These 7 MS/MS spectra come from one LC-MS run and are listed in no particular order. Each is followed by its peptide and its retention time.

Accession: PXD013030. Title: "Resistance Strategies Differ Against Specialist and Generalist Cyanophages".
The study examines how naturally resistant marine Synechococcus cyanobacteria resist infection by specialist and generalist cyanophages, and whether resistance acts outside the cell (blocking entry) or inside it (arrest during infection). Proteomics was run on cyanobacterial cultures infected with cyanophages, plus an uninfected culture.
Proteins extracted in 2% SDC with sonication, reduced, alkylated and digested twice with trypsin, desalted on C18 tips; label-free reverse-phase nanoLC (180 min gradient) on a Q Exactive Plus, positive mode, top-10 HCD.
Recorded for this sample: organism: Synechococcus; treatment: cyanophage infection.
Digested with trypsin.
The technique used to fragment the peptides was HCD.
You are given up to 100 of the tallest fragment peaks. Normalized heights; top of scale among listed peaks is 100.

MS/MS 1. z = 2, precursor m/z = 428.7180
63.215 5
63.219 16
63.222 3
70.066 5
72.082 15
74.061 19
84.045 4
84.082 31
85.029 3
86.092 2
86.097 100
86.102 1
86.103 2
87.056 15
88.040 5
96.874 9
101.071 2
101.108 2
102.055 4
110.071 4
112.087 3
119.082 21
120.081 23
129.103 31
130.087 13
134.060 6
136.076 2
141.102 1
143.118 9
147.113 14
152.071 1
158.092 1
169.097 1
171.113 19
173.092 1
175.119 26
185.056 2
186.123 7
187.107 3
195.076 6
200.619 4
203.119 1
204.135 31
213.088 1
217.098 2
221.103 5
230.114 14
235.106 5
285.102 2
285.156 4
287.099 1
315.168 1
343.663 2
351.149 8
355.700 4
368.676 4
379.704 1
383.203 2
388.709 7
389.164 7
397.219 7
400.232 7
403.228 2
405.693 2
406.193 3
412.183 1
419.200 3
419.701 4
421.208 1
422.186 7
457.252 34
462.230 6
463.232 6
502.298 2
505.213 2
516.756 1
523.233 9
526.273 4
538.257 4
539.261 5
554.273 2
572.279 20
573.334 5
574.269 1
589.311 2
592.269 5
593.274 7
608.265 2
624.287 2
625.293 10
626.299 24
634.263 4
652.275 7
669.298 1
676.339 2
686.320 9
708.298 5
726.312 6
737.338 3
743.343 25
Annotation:
175.12,y1
400.23,y3
457.25,y4
572.28,y5
686.32,y6
343.66,y6²⁺
743.34,y7
171.11,b2
285.16,b3
158.09,y1-NH3
383.20,y3-NH3
669.30,y6-NH3
726.31,y7-NH3
143.12,a2
287.10,internal GNN[Deamidated]
70.07,imm. P
84.05,imm. Q-NH3
86.10,imm. L/I
87.06,imm. N
101.07,imm. Q
112.09,imm. R-NH3
Putative IDs:
1. LGNN[Deamidated]GPQR (very high)
Recorded at 46.5 min

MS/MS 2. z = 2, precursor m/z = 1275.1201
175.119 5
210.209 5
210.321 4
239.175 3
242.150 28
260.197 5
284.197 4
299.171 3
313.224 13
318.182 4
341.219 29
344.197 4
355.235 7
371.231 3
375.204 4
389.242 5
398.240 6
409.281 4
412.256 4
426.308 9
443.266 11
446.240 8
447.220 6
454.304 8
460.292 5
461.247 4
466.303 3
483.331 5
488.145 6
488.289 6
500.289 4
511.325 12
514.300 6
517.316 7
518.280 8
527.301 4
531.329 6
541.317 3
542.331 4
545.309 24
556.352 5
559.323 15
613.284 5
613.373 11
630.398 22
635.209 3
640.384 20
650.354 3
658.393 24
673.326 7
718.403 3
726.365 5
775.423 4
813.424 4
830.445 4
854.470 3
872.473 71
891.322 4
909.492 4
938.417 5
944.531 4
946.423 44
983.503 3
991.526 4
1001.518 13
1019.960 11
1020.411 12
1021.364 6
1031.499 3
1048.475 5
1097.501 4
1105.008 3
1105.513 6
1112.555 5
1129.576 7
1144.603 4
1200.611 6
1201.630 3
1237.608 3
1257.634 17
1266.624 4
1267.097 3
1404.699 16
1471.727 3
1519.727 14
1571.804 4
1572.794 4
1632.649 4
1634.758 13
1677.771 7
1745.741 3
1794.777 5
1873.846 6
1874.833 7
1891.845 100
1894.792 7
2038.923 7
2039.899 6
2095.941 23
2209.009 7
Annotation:
260.20,y2
389.24,y3
518.28,y4
718.40,y6
775.42,y7
872.47,y8
1001.52,y9
1129.58,y10
1200.61,y11
1257.63,y12
1404.70,y13
1519.73,y14
1634.76,y15
1794.78,y16
1891.85,y17
946.42,y17²⁺
2038.92,y18
1019.96,y18²⁺
2095.94,y19
1048.48,y19²⁺
2209.01,y20
1105.01,y20²⁺
242.15,b3
341.22,b4
454.30,b5
511.33,b6
658.39,b7
1677.77,b16
371.23,y3-H2O
854.47,y8-H2O
983.50,y9-H2O
1112.56,y10-NH3
1873.85,y17-H2O
1874.83,y17-NH3
1237.61,y23-H2O²⁺
640.38,b7-H2O
313.22,a4
426.31,a5
483.33,a6
630.40,a7
284.20,internal LAV
318.18,internal LGF
488.15,internal PC[Carbamidomethyl]N[Deamidated]D
613.28,internal PGSLEE
635.21,internal PC[Carbamidomethyl]N[Deamidated]DF
1105.51,y20²⁺+i
Putative IDs:
1. GLAVLGFPC[Carbamidomethyl]N[Deamidated]DFGAQEPGSLEEIK (very high)
Recorded at 211.5 min

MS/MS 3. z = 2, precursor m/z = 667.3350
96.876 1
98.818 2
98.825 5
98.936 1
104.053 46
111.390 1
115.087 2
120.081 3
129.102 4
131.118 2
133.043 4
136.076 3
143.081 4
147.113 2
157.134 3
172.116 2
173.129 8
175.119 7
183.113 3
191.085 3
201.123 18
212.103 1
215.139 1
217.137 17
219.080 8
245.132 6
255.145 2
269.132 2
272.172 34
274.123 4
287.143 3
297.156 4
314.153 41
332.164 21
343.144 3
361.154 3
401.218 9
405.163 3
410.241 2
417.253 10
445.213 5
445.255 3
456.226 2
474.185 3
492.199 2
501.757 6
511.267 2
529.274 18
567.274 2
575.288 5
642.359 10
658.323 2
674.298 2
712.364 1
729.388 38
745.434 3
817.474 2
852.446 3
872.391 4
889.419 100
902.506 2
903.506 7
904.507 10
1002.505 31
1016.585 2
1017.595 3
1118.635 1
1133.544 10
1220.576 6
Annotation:
175.12,y1
272.17,y2
401.22,y3
529.27,y4
642.36,y5
729.39,y6
889.42,y7
445.21,y7²⁺
1002.51,y8
501.76,y8²⁺
1133.54,y9
567.27,y9²⁺
1220.58,y10
201.12,b2
332.16,b3
255.15,y2-NH3
511.27,y4-H2O
712.36,y6-NH3
872.39,y7-NH3
183.11,b2-H2O
314.15,b3-H2O
674.30,b6-H2O
173.13,a2
658.32,parent-H2O²⁺
191.09,internal SM-CO
217.14,internal MI-CO
219.08,internal SM
245.13,internal MI
274.12,internal IC[Carbamidomethyl]
343.14,internal IC[Carbamidomethyl]S-H2O
361.15,internal IC[Carbamidomethyl]S
405.16,internal MIC[Carbamidomethyl]
104.05,imm. M
133.04,imm. C(cam)
Putative IDs:
1. LSMIC[Carbamidomethyl]SIQEPR (very high)
Recorded at 133.4 min

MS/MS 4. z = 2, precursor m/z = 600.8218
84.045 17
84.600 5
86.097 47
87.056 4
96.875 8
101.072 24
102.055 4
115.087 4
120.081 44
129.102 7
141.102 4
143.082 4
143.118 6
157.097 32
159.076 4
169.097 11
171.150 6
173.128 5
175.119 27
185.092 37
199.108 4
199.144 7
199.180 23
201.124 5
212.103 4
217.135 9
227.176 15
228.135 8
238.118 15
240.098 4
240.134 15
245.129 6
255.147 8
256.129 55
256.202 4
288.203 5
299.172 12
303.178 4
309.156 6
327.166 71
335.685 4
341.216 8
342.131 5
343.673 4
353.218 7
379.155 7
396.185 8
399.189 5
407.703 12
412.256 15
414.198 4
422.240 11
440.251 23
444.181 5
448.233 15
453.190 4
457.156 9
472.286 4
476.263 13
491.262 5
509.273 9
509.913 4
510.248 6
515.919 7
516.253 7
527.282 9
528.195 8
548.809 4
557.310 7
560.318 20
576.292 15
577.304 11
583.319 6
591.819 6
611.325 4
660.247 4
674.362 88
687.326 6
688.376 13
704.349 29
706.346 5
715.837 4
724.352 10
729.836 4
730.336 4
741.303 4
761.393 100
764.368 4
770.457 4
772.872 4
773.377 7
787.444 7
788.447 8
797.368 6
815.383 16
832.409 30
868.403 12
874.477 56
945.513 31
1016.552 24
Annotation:
175.12,y1
476.26,y4
577.30,y5
674.36,y6
761.39,y7
874.48,y8
945.51,y9
1016.55,y10
557.31,y11²⁺
185.09,b2
256.13,b3
327.17,b4
440.25,b5
527.28,b6
238.12,b3-H2O
309.16,b4-H2O
422.24,b5-H2O
509.27,b6-H2O
157.10,a2
228.14,a3
299.17,a4
412.26,a5
591.82,parent-H2O²⁺
115.09,internal AA-CO
141.10,internal PA-CO
143.08,internal AA
169.10,internal PA
173.13,internal LS-CO
199.11,internal PT
201.12,internal LS
217.14,internal PF-CO
240.13,internal PAA
245.13,internal PF
353.22,internal PAAL
86.10,imm. L/I
120.08,imm. F
Putative IDs:
1. SPAALSPTPFGR (very high)
Recorded at 122.8 min

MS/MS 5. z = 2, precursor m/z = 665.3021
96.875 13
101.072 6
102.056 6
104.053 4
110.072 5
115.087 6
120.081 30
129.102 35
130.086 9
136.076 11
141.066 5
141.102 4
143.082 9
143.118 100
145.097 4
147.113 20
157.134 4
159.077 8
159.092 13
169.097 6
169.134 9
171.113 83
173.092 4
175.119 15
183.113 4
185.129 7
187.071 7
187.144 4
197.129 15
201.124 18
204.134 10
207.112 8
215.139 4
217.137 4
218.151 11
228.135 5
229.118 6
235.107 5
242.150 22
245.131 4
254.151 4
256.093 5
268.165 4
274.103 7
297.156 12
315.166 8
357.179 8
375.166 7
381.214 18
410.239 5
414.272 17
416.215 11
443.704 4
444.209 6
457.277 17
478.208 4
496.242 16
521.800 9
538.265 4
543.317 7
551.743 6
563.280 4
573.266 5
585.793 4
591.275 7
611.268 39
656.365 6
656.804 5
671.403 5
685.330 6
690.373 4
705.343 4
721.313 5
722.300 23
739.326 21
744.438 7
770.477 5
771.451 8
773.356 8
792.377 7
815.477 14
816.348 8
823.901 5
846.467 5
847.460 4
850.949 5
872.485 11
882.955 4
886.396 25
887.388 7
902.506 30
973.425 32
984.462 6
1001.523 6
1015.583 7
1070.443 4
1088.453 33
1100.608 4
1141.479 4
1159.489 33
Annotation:
147.11,y1
218.15,y2
381.21,y3
496.24,y4
611.27,y5
739.33,y6
886.40,y7
443.70,y7²⁺
973.43,y8
1088.45,y9
1159.49,y10
171.11,b2
242.15,b3
357.18,b4
444.21,b5
591.28,b6
129.10,y1-H2O
130.09,y1-NH3
201.12,y2-NH3
721.31,y6-H2O
722.30,y6-NH3
478.21,y8-H2O²⁺
1070.44,y9-H2O
1141.48,y10-H2O
573.27,b6-H2O
816.35,b8-H2O
143.12,a2
416.22,a5
563.28,a6
157.13,internal LA-CO
159.08,internal AD-CO
185.13,internal LA
187.07,internal AD
207.11,internal SF-CO
235.11,internal SF
256.09,internal ADS-H2O
274.10,internal ADS
101.07,imm. Q
120.08,imm. F
136.08,imm. Y
Putative IDs:
1. GLADSFQN[Deamidated]DYAK (very high)
Recorded at 118.5 min

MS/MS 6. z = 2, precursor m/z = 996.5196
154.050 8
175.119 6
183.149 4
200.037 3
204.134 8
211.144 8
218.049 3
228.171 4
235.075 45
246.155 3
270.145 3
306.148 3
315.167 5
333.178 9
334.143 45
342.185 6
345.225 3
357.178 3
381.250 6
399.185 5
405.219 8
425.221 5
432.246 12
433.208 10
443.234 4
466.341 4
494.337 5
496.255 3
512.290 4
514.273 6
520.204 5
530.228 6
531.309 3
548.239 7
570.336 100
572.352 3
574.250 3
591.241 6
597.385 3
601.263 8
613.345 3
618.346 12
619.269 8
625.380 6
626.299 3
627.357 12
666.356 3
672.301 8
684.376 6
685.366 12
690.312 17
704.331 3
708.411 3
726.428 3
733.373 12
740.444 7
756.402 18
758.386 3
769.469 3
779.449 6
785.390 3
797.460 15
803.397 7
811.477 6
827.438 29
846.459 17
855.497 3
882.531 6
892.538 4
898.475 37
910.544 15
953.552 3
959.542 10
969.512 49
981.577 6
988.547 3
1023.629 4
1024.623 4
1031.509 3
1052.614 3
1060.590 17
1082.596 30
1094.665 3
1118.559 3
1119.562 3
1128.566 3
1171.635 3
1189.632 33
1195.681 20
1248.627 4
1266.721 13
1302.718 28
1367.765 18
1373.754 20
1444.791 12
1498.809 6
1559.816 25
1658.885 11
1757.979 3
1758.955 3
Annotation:
204.13,y2
333.18,y3
432.25,y4
531.31,y5
618.35,y6
733.37,y7
846.46,y8
959.54,y9
1060.59,y10
1189.63,y11
1302.72,y12
1373.75,y13
1444.79,y14
1559.82,y15
1658.89,y16
235.08,b2
334.14,b3
433.21,b4
548.24,b5
690.31,b7
803.40,b8
315.17,y3-H2O
270.15,b3-CH4SO
530.23,b5-H2O
601.26,b6-H2O
672.30,b7-H2O
785.39,b8-H2O
1128.57,b11-H2O
306.15,a3
405.22,a4
357.18,internal VDAA
Putative IDs:
1. SM[Oxidation]VVDAAIETIIDSVVEGK (very high)
Recorded at 228.5 min

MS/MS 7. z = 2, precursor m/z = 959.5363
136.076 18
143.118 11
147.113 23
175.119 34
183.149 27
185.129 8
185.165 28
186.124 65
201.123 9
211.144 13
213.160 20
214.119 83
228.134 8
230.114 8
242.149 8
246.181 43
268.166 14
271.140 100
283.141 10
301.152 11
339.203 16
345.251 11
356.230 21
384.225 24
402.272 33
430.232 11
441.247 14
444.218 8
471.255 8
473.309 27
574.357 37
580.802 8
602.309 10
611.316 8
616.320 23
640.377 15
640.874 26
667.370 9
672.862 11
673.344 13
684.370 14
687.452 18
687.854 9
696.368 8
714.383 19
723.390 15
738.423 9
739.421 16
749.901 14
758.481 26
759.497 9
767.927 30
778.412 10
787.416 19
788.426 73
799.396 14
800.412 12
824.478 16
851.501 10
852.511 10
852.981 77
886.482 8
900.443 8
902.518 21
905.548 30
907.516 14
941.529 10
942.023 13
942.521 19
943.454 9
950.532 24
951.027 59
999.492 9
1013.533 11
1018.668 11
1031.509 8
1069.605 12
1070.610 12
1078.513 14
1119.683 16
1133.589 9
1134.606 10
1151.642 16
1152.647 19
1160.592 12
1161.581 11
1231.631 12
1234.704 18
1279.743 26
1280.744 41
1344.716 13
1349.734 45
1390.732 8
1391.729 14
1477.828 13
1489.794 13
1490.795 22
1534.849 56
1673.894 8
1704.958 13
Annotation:
147.11,y1
246.18,y2
345.25,y3
402.27,y4
473.31,y5
574.36,y6
758.48,y8
905.55,y9
1119.68,y11
1234.70,y12
1349.73,y13
1477.83,y14
739.42,y14²⁺
1534.85,y15
767.93,y15²⁺
824.48,y16²⁺
1704.96,y17
852.98,y17²⁺
902.52,y18²⁺
214.12,b2
271.14,b3
384.23,b4
441.25,b5
684.37,b7
799.40,b8
900.44,b9
1013.53,b10
1160.59,b11
580.80,b11²⁺
1231.63,b12
616.32,b12²⁺
1344.72,b13
672.86,b13²⁺
723.39,b14²⁺
787.42,b16²⁺
886.48,b18²⁺
714.38,b14-H2O²⁺
749.90,b15-H2O²⁺
778.41,b16-H2O²⁺
186.12,a2
356.23,a4
950.53,parent-H2O²⁺
951.03,parent-NH3²⁺
185.13,internal AL
228.13,internal GIG
230.11,internal TAG
301.15,internal GKD
Putative IDs:
1. NVGIGKDDTLFALTAGVVK (very high)
Recorded at 190.0 min